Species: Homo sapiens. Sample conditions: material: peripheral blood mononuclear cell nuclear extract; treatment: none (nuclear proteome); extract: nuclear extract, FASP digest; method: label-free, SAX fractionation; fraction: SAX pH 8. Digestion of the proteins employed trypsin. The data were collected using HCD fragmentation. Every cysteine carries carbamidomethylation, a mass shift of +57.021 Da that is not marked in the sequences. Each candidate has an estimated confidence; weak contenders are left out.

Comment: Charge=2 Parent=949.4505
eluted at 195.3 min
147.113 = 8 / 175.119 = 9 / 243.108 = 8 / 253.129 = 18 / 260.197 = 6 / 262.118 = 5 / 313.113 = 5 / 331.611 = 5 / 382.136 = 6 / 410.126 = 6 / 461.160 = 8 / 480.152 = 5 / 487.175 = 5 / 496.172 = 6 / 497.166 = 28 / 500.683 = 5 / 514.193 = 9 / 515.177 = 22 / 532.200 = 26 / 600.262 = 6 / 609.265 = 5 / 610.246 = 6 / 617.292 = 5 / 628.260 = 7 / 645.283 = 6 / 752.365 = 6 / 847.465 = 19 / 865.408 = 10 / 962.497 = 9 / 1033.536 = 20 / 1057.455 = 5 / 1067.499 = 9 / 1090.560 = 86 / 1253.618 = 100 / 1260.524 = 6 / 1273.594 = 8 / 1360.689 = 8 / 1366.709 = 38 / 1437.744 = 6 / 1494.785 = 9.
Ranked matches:
1. DSSNGAIYGADCSNILLK (confidence 99%)
PTMs: only the fixed ones | Molecular formula: C79H128N22O30S | Calculated monoisotopic mass: 1896.8887 Da | Precursor error: -1.2 ppm | Share of listed intensity explained: 68% | Backbone bonds with an ion: 9 of 17 | Order not shown by the fragments: D1-G5, C12-L16
Assigned peaks:
y1	147.11
internal-NGA	243.11
y2	260.20
b5	461.16
b6-H2O	514.19
b6-NH3	515.18
b6	532.20
a7	617.29
b7-NH3	628.26
b7	645.28
y7	847.47
y8	962.50
y9	1033.54
y10	1090.56
y11	1253.62
y12	1366.71
y13	1437.74